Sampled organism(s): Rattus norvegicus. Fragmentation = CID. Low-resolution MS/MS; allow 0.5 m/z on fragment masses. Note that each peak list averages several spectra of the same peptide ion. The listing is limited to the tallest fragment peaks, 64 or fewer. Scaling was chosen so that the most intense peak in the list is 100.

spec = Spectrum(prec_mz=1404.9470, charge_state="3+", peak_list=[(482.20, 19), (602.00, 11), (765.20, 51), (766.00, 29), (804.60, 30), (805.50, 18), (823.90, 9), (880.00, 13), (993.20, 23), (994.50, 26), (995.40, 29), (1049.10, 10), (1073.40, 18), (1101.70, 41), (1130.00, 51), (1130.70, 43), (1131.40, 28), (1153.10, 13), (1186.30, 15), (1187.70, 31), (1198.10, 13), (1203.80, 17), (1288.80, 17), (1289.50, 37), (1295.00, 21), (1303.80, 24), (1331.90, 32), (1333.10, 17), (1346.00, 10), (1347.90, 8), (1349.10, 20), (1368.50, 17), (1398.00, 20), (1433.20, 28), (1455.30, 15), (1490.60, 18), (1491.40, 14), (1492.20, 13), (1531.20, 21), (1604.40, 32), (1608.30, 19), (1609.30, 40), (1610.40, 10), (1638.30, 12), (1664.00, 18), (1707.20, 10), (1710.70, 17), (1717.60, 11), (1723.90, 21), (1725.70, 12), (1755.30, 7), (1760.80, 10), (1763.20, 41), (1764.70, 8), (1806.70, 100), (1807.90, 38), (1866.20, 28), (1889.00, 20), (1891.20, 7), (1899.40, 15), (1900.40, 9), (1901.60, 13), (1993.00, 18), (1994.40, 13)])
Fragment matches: y4 = 482.20; y7 = 765.20; y29^3+ = 994.50; y20^2+ = 1073.40; y21^2+ = 1101.70; y22^2+ = 1130.00; y25^2+ = 1288.80; y26^2+ = 1331.90; y38^3+ = 1347.90; y28^2+ = 1433.20; y29^2+ = 1490.60; y31^2+ = 1604.40; y34^2+ = 1763.20; y35^2+ = 1806.70; b36^2+ = 1866.20; y36-NH3^2+ = 1891.20; y36^2+ = 1899.40
Proposed sequence: ATGWWSSDDNLDSDSGFLGGRPPGEPGGPFC(cam)LDAPDGSYR (secure)
Modified residues: carbamidomethylation on C31
Monoisotopic mass: 4211.8192 Da
Matched intensity: 38%
Bond coverage: 14 of 39